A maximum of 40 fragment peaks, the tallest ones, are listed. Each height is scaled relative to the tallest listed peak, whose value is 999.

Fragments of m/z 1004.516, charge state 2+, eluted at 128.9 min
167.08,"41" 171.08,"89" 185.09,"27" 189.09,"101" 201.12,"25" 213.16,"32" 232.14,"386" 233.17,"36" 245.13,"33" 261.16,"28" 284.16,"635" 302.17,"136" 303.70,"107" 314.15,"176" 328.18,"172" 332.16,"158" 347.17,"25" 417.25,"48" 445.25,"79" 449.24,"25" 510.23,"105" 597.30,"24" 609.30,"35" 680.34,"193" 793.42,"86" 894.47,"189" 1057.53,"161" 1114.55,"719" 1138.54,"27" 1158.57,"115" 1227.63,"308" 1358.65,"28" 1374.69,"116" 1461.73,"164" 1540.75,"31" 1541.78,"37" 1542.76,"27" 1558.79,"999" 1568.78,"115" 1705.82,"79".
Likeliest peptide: STIFPSFIGYTIAVYDGR with an M+1 precursor (prob. 90%)
PTMs: none | Molecular formula: C95H139N21O27 | Theoretical neutral mass: 2006.0149 Da | Matched intensity: 88% | Observed mass: 2007.017 Da (M+1 peak)
Ion assignments: y2 at 232.14; y3 at 347.17; y4 at 510.23; y5 at 609.30; y6 at 680.34; y7 at 793.42; y8 at 894.47; y9 at 1057.53; y10 at 1114.55; y11 at 1227.63; y12 at 1374.69; y13 at 1461.73; y14 at 1558.79; y15 at 1705.82; b2 at 189.09; b3 at 302.17; b4 at 449.24; y14-H2O at 1540.75; y14-NH3 at 1541.78; b2-H2O at 171.08; b3-H2O at 284.16; internal-PS-H2O at 167.08; internal-PS at 185.09; internal-IF-CO at 233.17; internal-FP at 245.13; internal-IF at 261.16; internal-FPS-H2O at 314.15; internal-FPS at 332.16; internal-IFPS at 445.25

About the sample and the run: The sample material stems from Streptococcus mutans serotype C. Experimental condition: material: cytoplasmic membrane; medium: Terleckyj defined medium; genotype: srtA deletion. The proteins underwent trypsin digestion. Recorded on Q Exactive HF.